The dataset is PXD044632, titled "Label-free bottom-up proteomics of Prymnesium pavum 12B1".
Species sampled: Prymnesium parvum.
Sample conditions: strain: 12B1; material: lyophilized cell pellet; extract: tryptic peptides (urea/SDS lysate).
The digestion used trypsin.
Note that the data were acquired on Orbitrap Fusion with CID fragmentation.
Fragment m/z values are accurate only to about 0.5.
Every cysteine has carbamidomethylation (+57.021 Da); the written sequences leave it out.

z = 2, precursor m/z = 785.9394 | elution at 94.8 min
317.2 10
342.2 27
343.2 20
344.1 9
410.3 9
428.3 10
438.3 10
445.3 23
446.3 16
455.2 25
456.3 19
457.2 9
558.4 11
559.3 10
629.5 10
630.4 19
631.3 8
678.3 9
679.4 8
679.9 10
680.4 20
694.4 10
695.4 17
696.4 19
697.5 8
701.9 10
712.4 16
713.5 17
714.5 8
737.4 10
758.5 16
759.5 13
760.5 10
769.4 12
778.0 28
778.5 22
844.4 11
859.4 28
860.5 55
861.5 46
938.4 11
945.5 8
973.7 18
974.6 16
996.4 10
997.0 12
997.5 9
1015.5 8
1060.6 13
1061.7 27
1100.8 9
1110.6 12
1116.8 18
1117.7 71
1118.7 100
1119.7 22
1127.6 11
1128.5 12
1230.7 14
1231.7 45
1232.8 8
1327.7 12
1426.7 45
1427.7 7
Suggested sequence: VNQIGSITEAIQAVK (99%)
Calculated monoisotopic mass: 1569.8726 Da
Mass error: -5.3 ppm
Intensity explained: 21%
Backbone bonds with an ion: 8 of 14
From protein: phosphopyruvate hydratase (AB1Y20_018070, A0AB34JN10)
Location: 421-435
Protein's organism: Prymnesium parvum
Residues whose order the peaks leave open: V1-Q3, G5-I7, A13-K15
Marked peaks:
| m/z | ion |
|---|---|
| 317.2 | y3 |
| 445.3 | y4 |
| 558.4 | y5 |
| 629.5 | y6 |
| 758.5 | y7 |
| 859.4 | y8 |
| 1116.8 | y11 |
| 342.2 | b3 |
| 455.2 | b4 |
| 712.4 | b7 |
| 428.3 | y4-NH3 |
| 438.3 | b4-NH3 |
| 694.4 | b7-H2O |
| 695.4 | b7-NH3 |
| 996.4 | b10-NH3 |